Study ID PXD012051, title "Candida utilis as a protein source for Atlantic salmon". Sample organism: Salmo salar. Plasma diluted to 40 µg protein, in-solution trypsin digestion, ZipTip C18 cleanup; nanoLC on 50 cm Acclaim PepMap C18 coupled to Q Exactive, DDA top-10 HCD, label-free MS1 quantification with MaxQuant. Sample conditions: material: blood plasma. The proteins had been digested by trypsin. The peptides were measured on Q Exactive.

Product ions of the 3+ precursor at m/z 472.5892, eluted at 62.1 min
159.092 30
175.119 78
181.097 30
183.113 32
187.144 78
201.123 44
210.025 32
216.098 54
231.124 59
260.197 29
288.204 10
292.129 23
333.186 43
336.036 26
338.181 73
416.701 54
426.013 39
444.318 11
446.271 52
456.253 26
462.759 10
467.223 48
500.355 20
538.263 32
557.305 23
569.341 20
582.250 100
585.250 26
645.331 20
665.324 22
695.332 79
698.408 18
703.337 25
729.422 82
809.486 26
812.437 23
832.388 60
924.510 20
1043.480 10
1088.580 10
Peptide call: ISQYN(+0.98)HDIALLK 95%
Molecular formula: C64H102N16O20 | Calculated monoisotopic mass: 1414.7456 Da | Error: +0.1 ppm | Matched intensity: 17% | Bonds covered: 6 of 11 | Protein's organism: Salmo salar | Order not shown by the fragments: I1-S2, Q3-Y4, H6-I8, L11-K12
Fragment assignments:
183.113  b2-H2O
187.144  y3(2+)
201.123  b2
260.197  y2
444.318  y4
462.759  y8(2+)
809.486  y7
924.510  y8
1043.480  b9